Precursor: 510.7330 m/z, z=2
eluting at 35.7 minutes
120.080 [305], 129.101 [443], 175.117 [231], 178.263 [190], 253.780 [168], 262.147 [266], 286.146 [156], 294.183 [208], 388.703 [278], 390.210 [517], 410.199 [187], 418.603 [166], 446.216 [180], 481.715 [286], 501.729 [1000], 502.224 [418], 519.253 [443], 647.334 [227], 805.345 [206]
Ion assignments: 175.117 y1, 286.146 y2-17, 388.703 y6^2, 390.210 y3, 446.216 y7^2, 501.729 parent-18^2, 502.224 b4, 519.253 y4, 647.334 y5
Likeliest peptide: EDEKESQR (confidence 99%)
Elemental formula: C39H65N13O19 | Calculated monoisotopic mass: 1019.4520 Da | Explained intensity: 59% | Bond coverage: 6 of 7 | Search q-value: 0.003 | Specificity: one end was not made by the enzyme | Stretches of unproven order: S6-Q7

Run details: Experimental condition: organism: Saccharomyces cerevisiae. Digestion was done with trypsin. The fragmentation method was HCD.